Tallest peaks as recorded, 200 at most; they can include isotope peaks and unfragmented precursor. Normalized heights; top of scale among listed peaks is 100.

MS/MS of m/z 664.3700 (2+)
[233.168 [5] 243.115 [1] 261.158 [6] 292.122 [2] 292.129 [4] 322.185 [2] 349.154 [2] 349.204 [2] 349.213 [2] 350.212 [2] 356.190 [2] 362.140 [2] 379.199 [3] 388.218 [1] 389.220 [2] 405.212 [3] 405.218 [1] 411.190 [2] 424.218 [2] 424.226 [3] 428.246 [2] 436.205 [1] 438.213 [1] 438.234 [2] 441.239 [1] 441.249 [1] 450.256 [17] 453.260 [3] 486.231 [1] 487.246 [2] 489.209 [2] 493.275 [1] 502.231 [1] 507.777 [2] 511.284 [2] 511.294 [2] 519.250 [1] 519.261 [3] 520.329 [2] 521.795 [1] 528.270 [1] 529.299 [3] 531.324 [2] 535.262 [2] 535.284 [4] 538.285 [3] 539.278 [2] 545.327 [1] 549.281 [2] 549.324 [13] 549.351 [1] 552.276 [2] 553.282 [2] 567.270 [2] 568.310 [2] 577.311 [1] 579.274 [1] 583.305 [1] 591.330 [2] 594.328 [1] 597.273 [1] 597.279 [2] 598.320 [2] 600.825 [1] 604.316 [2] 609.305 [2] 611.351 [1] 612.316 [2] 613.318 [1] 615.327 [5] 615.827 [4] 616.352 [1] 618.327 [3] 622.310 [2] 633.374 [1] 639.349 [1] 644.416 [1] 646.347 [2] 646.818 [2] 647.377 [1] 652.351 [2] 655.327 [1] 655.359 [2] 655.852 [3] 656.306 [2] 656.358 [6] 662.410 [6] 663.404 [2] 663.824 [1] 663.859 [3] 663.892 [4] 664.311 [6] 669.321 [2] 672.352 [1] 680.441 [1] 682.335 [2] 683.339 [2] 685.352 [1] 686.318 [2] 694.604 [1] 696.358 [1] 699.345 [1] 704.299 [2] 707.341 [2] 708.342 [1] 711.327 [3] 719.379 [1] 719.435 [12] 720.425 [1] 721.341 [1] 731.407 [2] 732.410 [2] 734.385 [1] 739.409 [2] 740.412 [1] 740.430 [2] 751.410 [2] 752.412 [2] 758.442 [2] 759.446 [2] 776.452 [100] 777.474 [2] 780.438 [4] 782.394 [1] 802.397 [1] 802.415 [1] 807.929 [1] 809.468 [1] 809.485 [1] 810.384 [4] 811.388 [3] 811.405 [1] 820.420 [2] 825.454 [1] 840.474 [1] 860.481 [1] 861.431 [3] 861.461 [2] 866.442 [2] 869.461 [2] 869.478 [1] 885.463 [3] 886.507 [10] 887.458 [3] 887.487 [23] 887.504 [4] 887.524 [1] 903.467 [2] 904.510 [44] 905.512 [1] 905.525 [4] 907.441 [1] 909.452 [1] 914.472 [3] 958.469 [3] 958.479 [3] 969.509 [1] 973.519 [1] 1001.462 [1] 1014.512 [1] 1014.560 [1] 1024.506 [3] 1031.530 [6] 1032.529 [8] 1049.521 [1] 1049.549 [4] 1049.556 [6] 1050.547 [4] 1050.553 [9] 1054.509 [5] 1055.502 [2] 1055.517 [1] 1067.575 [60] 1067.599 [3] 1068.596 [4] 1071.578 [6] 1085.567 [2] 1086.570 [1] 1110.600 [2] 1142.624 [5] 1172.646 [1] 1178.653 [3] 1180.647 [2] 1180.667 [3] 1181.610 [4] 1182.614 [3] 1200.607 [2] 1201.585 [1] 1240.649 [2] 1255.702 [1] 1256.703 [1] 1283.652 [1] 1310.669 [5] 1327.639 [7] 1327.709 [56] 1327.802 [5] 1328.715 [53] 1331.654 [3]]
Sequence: FLYQGGLVTTTK
Estimated confidence: high, 99%
PTMs: none
Elemental formula: C62H98N14O18
Monoisotopic mass: 1326.7184 Da
Mass error: +5.3 ppm
Share of listed intensity explained: 43%
Assigned peaks:
233.168,a2
261.158,b2
292.129,int YQ
349.204,y3
405.212,int LYQ
424.226,b3
450.256,y4
531.324,y5-H2O
535.262,b4-NH3
549.324,y5
552.276,b4
609.305,b5
655.359,precursor-H2O^2
655.852,precursor-NH3^2
662.410,y6
719.435,y7
758.442,y8-H2O
776.452,y8
860.481,b8-H2O
861.461,b8-NH3
886.507,y9-H2O
887.487,y9-NH3
887.504,y9-H2O M+1
904.510,y9
905.512,y9 M+1
1049.556,y10-H2O
1050.553,y10-NH3
1067.575,y10
1180.647,y11
1181.610,b11
1182.614,b11 M+1

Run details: Material from Chryseobacterium nematophagum was analysed. The sample: material: culture supernatant (secreted proteins); time: overnight culture; extract: TCA precipitation. The peptides come from proteins digested with trypsin. Spectrometer: timsTOF HT.